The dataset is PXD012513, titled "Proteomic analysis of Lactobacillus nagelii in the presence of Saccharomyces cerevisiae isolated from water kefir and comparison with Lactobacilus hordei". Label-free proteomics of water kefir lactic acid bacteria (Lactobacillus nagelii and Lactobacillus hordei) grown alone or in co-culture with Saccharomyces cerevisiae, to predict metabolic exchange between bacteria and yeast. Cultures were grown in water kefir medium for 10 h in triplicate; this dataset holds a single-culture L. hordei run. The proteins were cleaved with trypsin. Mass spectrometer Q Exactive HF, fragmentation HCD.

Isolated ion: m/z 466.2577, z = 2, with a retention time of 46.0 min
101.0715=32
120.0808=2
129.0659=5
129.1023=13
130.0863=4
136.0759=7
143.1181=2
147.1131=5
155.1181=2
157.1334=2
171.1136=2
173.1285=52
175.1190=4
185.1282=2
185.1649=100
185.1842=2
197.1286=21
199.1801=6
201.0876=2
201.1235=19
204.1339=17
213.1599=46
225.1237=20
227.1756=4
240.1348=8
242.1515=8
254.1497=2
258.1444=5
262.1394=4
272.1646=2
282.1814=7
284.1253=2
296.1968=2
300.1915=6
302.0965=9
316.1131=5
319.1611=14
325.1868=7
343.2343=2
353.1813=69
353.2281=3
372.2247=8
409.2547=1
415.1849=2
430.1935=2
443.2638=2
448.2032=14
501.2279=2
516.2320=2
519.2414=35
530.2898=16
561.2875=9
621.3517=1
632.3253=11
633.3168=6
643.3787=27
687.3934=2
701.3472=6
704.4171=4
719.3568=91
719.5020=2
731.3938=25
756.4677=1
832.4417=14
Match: VLSIAEDGK
Probability correct: 99%
Modified residues: none; Formula: C40H70N10O15; Calculated monoisotopic mass: 930.5022 Da; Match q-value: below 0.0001; Protein: RNA-binding protein S1 (BSQ49_02595, A0A3Q8CSC9); Position in protein: 60-68; Organism: Liquorilactobacillus hordei; Precursor neutral mass: 930.501 Da; Residues the ladder does not order: none
Identified fragments: 129.1023 [y1-H2O]; 130.0863 [y1-NH3]; 147.1131 [y1]; 157.1334 [internal IA-CO]; 173.1285 [internal LS-CO]; 185.1282 [internal IA]; 185.1649 [a2]; 201.0876 [internal AE]; 201.1235 [internal LS]; 204.1339 [y2]; 213.1599 [b2]; 282.1814 [b3-H2O]; 300.1915 [b3]; 302.0965 [internal EDG]; 316.1131 [internal AED]; 319.1611 [y3]; 430.1935 [y4-H2O]; 448.2032 [y4]; 501.2279 [y5-H2O]; 519.2414 [y5]; 632.3253 [y6]; 701.3472 [y7-H2O]; 719.3568 [y7]; 832.4417 [y8]